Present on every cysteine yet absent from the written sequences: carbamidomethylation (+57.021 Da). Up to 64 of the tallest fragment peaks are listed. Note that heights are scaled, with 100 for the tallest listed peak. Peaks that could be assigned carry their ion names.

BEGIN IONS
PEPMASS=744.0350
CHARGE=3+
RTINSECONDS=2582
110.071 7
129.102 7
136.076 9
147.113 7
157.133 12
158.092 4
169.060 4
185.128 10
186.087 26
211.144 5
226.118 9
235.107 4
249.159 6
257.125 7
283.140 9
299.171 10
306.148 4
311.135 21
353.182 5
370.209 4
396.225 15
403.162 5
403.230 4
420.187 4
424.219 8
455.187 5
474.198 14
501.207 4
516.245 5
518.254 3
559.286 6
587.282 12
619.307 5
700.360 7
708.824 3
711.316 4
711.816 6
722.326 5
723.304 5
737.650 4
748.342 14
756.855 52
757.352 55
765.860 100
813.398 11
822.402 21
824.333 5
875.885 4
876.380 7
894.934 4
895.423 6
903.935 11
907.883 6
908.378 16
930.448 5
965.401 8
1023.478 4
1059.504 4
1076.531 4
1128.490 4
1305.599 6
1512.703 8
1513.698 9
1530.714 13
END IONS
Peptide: unassigned

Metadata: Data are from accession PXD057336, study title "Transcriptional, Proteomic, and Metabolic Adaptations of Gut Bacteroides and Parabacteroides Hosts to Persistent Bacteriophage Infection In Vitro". Digestion was done with trypsin. The fragmentation method was HCD, and the measurements were made on Orbitrap Exploris 480.